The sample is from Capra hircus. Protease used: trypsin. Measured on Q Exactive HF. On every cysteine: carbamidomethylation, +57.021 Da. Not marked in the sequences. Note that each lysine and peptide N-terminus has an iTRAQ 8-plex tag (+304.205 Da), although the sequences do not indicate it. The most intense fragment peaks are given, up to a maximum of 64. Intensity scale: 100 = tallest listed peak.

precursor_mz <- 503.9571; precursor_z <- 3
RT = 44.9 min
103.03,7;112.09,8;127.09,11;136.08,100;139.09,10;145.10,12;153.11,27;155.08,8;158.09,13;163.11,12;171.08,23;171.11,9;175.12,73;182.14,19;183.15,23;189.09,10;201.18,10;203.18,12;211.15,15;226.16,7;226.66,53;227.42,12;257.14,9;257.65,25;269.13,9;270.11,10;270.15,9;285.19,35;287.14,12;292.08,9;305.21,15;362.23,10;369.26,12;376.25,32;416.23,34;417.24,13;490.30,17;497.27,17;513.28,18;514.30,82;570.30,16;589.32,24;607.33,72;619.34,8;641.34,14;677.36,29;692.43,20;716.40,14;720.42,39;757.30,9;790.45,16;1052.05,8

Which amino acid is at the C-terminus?
Arginine (R).

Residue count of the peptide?
11 residues in total.

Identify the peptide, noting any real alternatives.
ASSGLLYPLER, very high, 99%

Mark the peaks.
175.12,y1
417.24,y3
514.30,y4
257.65,y4++
677.36,y5
790.45,y6
376.25,b1
607.33,b4
720.42,b5
158.09,y1-NH3
287.14,y2-NH3
497.27,y4-NH3
589.32,b4-H2O
692.43,a5
171.11,int. GL
183.15,int. PL-CO
211.15,int. PL
112.09,imm(R-NH3)
136.08,imm(Y)

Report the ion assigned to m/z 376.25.
The identity of the m/z 376.25 peak is b1: the first residue (A), charge 1+.

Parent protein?
FACT complex subunit SSRP1 (SSRP1, A0A452E8Q1), residues 347 to 357; it is shared, with other genes numbering 2.